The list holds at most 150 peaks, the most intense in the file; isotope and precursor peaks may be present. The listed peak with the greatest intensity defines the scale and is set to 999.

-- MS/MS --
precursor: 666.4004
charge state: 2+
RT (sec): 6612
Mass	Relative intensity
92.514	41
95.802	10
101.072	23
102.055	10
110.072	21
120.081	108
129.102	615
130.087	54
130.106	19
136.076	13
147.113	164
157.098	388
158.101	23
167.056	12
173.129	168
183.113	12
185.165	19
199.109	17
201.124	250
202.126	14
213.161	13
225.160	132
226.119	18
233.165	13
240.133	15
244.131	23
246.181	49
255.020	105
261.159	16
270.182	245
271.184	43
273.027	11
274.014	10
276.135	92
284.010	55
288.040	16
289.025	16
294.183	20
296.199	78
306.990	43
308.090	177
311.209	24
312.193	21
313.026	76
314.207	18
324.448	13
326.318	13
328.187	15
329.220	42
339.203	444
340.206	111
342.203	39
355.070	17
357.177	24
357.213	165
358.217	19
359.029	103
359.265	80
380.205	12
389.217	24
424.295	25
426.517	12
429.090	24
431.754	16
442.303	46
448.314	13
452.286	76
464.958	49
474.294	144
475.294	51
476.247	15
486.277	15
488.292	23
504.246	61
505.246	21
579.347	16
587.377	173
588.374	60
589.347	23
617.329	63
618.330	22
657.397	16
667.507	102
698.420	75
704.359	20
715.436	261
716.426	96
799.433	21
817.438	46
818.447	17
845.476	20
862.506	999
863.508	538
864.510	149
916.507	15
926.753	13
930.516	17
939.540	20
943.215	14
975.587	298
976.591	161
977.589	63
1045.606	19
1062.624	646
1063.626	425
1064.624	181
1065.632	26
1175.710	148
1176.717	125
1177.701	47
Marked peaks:
147.113 y1+ +K
246.181 y2+ +V
359.265 y3+ +L
474.294 y4+ +D
587.377 y5+ +L
715.436 y6+ +Q
862.506 y7+ +F
431.754 y7++
975.587 y8+ +I
488.292 y8++
1062.624 y9+ +S
1175.710 y10+ +L
157.098 b2+ +GV
270.182 b3+ +L
357.213 b4+ +S
130.087 y1-NH3+
845.476 y7-NH3+
1045.606 y9-NH3+
579.347 y10-H2O++
339.203 b4-H2O+
452.286 b5-H2O+
129.102 a2+
329.220 a4+
657.397 precursor-H2O++
173.129 LS-CO internal
183.113 LS-H2O internal
185.165 VL-CO internal
201.124 LS internal
213.161 VL internal
233.165 IF-CO internal
261.159 IF internal
276.135 FQ internal
296.199 LSI-H2O internal
314.207 LSI internal
328.187 DLV internal
342.203 LDL internal
357.177 QLD internal
389.217 IFQ internal
476.247 SIFQ internal
504.246 FQLD internal
101.072 imm(Q)
120.081 imm(F)
130.106 a2+ 13C
158.101 b2+ 13C
202.126 LS internal 13C
271.184 b3+ 13C
340.206 b4-H2O+ 13C
358.217 b4+ 13C
475.294 y4+ 13C
505.246 FQLD internal 13C
863.508 y7+ 13C
864.510 y7+ 13C2
976.591 y8+ 13C
977.589 y8+ 13C2
1063.626 y9+ 13C
1064.624 y9+ 13C2
1065.632 y9+ 13C3
1176.717 y10+ 13C
Interpretation: GVLSIFQLDLVK, 99%
Chemical formula: C63H106N14O17; Calculated monoisotopic mass: 1330.7860 Da; Explained intensity: 81%; Stretches of unproven order: G1-V2

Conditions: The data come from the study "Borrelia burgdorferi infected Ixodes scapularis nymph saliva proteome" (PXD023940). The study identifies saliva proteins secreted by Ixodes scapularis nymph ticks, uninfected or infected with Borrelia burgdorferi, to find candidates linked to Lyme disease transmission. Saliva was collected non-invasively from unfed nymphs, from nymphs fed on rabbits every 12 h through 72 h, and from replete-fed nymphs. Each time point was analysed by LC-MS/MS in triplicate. Experimental condition: organism: Ixodes scapularis; material: saliva. The protease here was trypsin. Which instrument? Q Exactive.